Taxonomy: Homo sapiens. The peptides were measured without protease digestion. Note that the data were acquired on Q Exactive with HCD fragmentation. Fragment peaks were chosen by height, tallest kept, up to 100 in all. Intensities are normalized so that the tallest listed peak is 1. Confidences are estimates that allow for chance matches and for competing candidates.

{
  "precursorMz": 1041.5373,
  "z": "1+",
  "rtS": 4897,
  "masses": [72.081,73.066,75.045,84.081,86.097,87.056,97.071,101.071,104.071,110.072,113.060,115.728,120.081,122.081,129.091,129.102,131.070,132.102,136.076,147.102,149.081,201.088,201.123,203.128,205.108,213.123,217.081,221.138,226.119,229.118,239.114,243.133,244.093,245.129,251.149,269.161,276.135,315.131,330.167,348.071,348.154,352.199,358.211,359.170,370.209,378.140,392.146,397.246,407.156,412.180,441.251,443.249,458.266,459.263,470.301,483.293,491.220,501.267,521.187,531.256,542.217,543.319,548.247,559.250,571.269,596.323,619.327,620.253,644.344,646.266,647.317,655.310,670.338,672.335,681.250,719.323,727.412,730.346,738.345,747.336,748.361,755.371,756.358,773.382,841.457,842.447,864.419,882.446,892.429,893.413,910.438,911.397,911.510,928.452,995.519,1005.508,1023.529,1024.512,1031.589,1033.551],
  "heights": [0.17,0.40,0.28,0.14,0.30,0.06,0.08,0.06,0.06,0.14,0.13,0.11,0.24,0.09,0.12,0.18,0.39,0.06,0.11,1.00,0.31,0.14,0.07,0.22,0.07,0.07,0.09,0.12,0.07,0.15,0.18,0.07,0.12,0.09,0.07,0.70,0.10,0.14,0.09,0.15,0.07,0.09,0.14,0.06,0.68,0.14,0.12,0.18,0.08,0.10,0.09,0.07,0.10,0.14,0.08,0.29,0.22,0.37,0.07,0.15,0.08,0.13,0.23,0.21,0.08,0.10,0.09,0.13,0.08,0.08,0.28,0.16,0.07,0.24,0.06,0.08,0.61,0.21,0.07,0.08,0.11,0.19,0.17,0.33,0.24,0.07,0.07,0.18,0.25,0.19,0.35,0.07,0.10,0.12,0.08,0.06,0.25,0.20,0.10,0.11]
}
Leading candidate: AENPFLTHL (very strong)
Modified residues: none; Mass error: +0.9 ppm; Cleavages seen: 7 of 8; Source protein: Protein kinase C delta type (PRKCD, Q05655); Location: 405-413; Taxon: Homo sapiens; Order taken from the database: A1-E2
Assigned peaks:
86.097 → immonium L/I
87.056 → immonium N
110.072 → immonium H
120.081 → immonium F
132.102 → y1
201.088 → b2
251.149 → y2-H2O
269.161 → y2
315.131 → b3
352.199 → y3-H2O
358.211 → PFL internal
359.170 → NPF internal
370.209 → y3
412.180 → b4
459.263 → PFLT internal
483.293 → y4
531.256 → a5
559.250 → b5
644.344 → a6
655.310 → b6-NH3
672.335 → b6
727.412 → y6
755.371 → b7-H2O
756.358 → b7-NH3
773.382 → b7
841.457 → y7
882.446 → a8
892.429 → b8-H2O
893.413 → b8-NH3
910.438 → b8
1023.529 → parent-H2O
1024.512 → parent-NH3